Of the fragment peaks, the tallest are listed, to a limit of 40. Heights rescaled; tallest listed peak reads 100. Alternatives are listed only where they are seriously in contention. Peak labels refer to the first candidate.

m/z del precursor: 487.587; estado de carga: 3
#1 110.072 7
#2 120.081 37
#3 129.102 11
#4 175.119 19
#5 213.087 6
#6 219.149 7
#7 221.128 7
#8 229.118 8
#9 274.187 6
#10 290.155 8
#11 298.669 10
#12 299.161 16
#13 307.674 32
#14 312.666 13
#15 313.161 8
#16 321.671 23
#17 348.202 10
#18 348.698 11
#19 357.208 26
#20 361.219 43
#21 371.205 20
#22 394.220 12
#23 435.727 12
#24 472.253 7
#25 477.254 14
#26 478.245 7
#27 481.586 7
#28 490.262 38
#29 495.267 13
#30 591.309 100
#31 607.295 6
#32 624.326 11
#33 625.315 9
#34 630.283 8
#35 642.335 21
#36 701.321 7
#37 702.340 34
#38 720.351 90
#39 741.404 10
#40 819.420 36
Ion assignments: 175.119 = y1 +R; 274.187 = y2 +V; 361.219 = y3 +S; 490.262 = y4 +E; 591.309 = y5 +T; 720.351 = y6 +E; 819.420 = y7 +V; 394.220 = b3 +KQH; 495.267 = b4 +T; 642.335 = b5 +F; 321.671 = b5^2; 741.404 = b6 +V; 371.205 = b6^2; 435.727 = b7^2 +E; 472.253 = y4-H2O; 702.340 = y6-H2O; 120.081 = b2-H2O^2; 477.254 = b4-H2O; 478.245 = b4-NH3; 624.326 = b5-H2O; 625.315 = b5-NH3; 312.666 = b5-H2O^2; 313.161 = b5-NH3^2; 481.586 = precursor-H2O^3; 229.118 = VE internal; 110.072 = immonium H
Putative peptide: KQHTFVETESVR
How sure: secure, 99%
Runners-up: nothing close
Calculated mass: 1459.7419 Da
Explained intensity: 79%
Source protein: Coatomer subunit delta (ARCN1, P48444)
Protein positions: 44-55
Species: Homo sapiens
Neutral mass: 1459.739 Da
Residues the ladder does not order: K1-H3

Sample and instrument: Sample: Homo sapiens. Method used for fragmentation: HCD.